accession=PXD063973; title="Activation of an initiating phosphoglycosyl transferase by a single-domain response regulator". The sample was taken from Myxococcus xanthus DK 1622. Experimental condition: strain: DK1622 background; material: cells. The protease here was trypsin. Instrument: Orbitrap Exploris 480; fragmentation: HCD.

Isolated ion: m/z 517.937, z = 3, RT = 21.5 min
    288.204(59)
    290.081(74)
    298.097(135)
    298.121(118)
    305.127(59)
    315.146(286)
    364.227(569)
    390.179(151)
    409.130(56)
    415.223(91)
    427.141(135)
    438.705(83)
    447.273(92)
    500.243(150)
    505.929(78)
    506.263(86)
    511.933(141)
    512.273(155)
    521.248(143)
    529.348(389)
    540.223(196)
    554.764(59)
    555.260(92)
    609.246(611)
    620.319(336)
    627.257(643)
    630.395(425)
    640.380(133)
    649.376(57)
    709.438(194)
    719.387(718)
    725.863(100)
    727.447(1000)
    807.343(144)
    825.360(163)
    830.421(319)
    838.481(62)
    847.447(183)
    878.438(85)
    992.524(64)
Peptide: HC(cam)ELSPTPTGALLR
Est. probability: 0.99
Modified residues: carbamidomethylation on C2
Calculated mass: 1550.7875 Da
Bonds covered: 8 of 13
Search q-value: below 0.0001
Taxon: Myxococcus xanthus
Observed mass: 1550.789 Da
Stretches of unproven order: H1-C2, P6-T7, G10-L12, L13-R14
Fragment ions:
y2 +LR	288.20
y5 +GAL	529.35
y6 +T	630.40
y7 +P	727.45
y7^2	364.23
b2 +HC(cam)	298.10
b3 +E	427.14
b4 +L	540.22
b5 +S	627.26
b7 +PT	825.36
y7-18	709.44
b3-18	409.13
b5-18	609.25
b5-18^2	305.13
b7-18	807.34
precursor-18^3	511.93
int. C(cam)E	290.08
Probable second peptide in the scan: WQVVQMSR, 2+, precursor 517.27. Ions: b2 315.15, y4 521.25, y5 620.32, y6 719.39, y7 847.45